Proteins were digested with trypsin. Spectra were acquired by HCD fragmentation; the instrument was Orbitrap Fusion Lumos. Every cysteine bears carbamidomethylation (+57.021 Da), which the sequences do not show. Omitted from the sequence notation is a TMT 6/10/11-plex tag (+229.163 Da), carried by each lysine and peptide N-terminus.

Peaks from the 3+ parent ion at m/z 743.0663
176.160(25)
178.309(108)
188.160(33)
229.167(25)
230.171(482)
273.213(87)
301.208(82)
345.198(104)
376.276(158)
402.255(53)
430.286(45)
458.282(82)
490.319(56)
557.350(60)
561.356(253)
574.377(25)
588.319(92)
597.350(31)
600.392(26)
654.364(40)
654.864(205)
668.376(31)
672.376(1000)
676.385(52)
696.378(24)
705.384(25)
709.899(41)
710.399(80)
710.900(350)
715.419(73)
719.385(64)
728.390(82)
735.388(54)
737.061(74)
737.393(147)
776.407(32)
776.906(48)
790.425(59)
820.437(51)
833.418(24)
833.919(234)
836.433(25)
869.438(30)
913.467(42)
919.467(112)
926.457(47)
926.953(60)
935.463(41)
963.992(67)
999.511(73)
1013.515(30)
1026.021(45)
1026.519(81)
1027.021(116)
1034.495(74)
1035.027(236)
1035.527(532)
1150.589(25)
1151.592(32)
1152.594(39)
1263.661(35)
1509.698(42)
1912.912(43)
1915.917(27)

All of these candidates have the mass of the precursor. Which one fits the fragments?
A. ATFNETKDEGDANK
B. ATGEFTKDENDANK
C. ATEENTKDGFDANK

B, i.e. ATGEFTKDENDANK. Tally of matched b and y ions: 12 for A, 23 for B and 12 for C.

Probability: 0.99
What each peak is:
230.171,whole tag
273.213,a1
301.208,b1
376.276,y1
402.255,b2
490.319,y2
561.356,y3
588.319,b4
597.350,b7++
654.864,b8++
676.385,y4
696.378,y8++
719.385,b9++
735.388,b5
737.061,p-H2O+++
737.393,p-NH3+++
776.407,b10++
776.906,b10++ iso1
790.425,y5
820.437,y10++
833.919,b11++
836.433,b6
869.438,b12++
913.467,y12++
919.467,y6
926.457,b13++
926.953,b13++ iso1
963.992,y13++
1034.495,y7